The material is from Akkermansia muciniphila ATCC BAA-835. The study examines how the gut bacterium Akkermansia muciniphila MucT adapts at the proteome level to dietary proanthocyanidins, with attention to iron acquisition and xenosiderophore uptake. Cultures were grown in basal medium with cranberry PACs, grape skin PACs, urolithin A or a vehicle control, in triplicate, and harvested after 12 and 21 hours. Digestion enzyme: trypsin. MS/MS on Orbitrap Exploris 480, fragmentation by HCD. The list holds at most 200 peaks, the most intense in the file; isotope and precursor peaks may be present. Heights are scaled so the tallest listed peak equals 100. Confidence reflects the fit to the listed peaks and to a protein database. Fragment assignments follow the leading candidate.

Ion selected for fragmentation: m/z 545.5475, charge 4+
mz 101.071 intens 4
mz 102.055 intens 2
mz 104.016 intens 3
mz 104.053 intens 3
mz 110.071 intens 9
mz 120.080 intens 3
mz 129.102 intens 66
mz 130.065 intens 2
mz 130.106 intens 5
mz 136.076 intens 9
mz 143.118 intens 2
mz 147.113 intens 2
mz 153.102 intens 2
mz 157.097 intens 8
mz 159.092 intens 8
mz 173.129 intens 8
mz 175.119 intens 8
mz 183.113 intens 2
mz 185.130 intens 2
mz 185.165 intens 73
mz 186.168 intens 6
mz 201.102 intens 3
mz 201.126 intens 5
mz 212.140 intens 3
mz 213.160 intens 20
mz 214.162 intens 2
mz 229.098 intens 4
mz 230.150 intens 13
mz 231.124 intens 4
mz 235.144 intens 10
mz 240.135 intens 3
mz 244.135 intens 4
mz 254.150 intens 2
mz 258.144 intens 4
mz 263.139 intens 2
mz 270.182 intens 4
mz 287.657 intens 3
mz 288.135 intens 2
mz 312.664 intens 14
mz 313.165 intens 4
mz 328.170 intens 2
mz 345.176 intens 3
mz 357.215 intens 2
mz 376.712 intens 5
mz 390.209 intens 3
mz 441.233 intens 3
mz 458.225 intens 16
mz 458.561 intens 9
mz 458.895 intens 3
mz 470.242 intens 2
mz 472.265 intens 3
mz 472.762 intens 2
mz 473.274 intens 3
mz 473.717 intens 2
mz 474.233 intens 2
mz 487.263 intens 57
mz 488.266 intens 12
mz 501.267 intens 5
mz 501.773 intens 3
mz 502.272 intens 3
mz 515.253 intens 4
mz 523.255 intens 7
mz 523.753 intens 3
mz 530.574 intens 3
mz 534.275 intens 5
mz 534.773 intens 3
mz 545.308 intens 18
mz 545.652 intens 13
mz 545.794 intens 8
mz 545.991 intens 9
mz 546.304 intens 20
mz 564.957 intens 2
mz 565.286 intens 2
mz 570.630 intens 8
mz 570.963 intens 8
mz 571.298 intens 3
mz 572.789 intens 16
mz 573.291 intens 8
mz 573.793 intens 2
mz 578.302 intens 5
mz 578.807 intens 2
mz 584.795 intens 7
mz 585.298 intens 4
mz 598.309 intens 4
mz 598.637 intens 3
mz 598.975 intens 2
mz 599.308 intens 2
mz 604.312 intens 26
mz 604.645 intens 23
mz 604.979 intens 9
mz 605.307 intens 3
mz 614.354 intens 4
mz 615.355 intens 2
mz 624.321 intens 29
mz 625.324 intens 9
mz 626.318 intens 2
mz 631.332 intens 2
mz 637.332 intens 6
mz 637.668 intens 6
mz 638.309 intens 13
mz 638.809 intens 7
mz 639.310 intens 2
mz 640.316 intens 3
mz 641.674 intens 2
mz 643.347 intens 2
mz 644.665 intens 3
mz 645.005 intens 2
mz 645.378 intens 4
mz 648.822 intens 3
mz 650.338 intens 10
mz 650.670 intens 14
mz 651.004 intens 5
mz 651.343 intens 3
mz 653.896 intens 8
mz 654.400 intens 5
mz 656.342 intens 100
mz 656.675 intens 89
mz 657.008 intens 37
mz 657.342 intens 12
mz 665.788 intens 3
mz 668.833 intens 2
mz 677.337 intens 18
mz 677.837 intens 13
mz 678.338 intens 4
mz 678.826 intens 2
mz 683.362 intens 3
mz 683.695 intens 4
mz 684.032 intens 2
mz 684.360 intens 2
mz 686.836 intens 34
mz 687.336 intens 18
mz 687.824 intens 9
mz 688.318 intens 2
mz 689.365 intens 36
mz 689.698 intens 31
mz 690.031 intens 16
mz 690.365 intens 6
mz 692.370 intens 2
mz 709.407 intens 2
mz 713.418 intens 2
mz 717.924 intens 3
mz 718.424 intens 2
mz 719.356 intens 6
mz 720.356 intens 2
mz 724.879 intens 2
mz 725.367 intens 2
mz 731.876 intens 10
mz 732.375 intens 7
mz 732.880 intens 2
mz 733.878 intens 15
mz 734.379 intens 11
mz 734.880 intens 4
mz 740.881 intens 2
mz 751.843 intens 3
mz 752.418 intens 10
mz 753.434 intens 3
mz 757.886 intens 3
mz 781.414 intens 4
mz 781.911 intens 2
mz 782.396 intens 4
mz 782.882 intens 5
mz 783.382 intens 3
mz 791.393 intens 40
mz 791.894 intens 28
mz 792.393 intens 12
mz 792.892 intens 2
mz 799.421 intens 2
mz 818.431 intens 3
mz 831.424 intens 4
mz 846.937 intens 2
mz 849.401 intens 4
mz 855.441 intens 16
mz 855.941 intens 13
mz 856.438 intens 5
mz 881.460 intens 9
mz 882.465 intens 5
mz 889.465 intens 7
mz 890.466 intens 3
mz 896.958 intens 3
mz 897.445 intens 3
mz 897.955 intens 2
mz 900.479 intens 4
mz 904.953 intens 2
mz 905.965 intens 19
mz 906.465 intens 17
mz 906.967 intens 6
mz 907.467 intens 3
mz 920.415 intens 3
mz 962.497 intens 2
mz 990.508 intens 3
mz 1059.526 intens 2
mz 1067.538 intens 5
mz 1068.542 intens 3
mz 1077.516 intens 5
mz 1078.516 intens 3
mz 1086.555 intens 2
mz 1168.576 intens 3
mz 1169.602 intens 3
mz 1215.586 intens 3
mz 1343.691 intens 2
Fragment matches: Q immonium 101.07 | E immonium 102.06 | H immonium 110.07 | int. VG-CO 129.10 | int. VG-CO 13C 130.11 | int. VG 157.10 | W immonium 159.09 | int. VT-CO 173.13 | y1 175.12 | int. VT-H2O 183.11 | a2 185.17 | a2 13C 186.17 | int. VT 201.13 | int. TK-H2O 212.14 | b2 213.16 | b2 13C 214.16 | int. TK 230.15 | int. EK-H2O 240.14 | y4²⁺ 244.14 | int. EK 258.14 | b3 270.18 | int. TW 288.14 | y5²⁺ 312.66 | y5²⁺ 13C 313.17 | int. TKD 345.18 | b7²⁺ 357.22 | y6²⁺ 376.71 | y3 390.21 | y7²⁺ 441.23 | y4 487.26 | y4 13C 488.27 | y8²⁺ 534.28 | y8²⁺ 13C 534.77 | y14³⁺ 570.63 | y14³⁺ 13C 570.96 | y14³⁺ 13C2 571.30 | y9²⁺ 584.80 | y9²⁺ 13C 585.30 | y15³⁺ 604.31 | y15³⁺ 13C 604.65 | y15³⁺ 13C2 604.98 | y5 624.32 | y5 13C 625.32 | y16³⁺ 637.33 | y16³⁺ 13C 637.67 | y10-NH3²⁺ 640.32 | y10²⁺ 648.82 | y17³⁺ 656.34 | y17³⁺ 13C 656.68 | y17³⁺ 13C2 657.01 | y17³⁺ 13C3 657.34 | y11²⁺ 677.34 | y11²⁺ 13C 677.84 | y11²⁺ 13C2 678.34 | y18³⁺ 689.37 | y18³⁺ 13C 689.70 | y18³⁺ 13C2 690.03 | y18³⁺ 13C3 690.37 | b7 713.42 | y12-H2O²⁺ 724.88 | y12-NH3²⁺ 725.37 | y12²⁺ 733.88 | y12²⁺ 13C 734.38 | y12²⁺ 13C2 734.88 | y6 752.42 | y13-NH3²⁺ 782.88 | y13-NH3²⁺ 13C 783.38 | y13²⁺ 791.39 | y13²⁺ 13C 791.89 | y13²⁺ 13C2 792.39 | y13²⁺ 13C3 792.89 | y14²⁺ 855.44 | y14²⁺ 13C 855.94 | y14²⁺ 13C2 856.44 | y7 881.46 | y7 13C 882.47 | y15-H2O²⁺ 896.96 | y15-NH3²⁺ 897.45 | y15²⁺ 905.97 | y15²⁺ 13C 906.47 | y15²⁺ 13C2 906.97 | y15²⁺ 13C3 907.47 | y8 1067.54 | y8 13C 1068.54 | y9 1168.58
What it could be:
- IVGVTKDLGQTWEKHPTNR (0.99)
PTMs: none
Theoretical neutral mass: 2178.1546 Da
Mass error: +2.9 ppm
Explained intensity: 68%
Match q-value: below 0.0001
Source protein: exo-alpha-sialidase (Amuc_1835, B2UN42)
Species: Akkermansia muciniphila
Order not shown by the fragments: T17-N18